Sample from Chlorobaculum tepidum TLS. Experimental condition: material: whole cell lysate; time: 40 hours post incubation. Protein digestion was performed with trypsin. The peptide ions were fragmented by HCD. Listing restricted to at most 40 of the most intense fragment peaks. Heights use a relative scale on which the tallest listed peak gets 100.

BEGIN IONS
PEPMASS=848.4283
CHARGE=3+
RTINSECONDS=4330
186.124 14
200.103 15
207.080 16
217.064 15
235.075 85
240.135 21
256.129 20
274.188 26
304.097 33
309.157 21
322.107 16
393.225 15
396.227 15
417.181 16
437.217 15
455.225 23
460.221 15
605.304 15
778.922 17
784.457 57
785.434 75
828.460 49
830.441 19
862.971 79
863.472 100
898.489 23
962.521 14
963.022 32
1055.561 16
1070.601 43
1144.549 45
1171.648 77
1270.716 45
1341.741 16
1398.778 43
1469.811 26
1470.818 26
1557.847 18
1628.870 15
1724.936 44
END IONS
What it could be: {"M[+15.9949]SSLGQGAAPASAGAVTGGKPREEGLK": 0.90}
Formula: C105H179N33O38S
Theoretical neutral mass: 2542.2809 Da
Explained intensity: 71%
Bonds covered: 13 of 26
Source protein: Cytochrome b6-f complex iron-sulfur subunit (petC, Q9F722)
Taxon: Chlorobaculum tepidum
Observed mass: 2542.263 Da
Order taken from the database: M1-S2, L4-Q6, G7-A8, P10-A11, G18-K20, P21-K27
Ion assignments:
int. GK: 186.124
int. GAA: 200.103
a2: 207.080
b2-18: 217.064
b2: 235.075
int. AAP: 240.135
int. PAS: 256.129
b3-18: 304.097
b3: 322.107
b4-18: 417.181
int. PASAGA: 455.225
y16(2+): 778.922
y7: 828.460
y18(2+): 862.971
y18(2+) M+1: 863.472
y19(2+): 898.489
y21(2+): 962.521
y21(2+) M+1: 963.022
y10: 1070.601
y11: 1171.648
y12: 1270.716
y13: 1341.741
y14: 1398.778
y15: 1469.811
y15 M+1: 1470.818
y18: 1724.936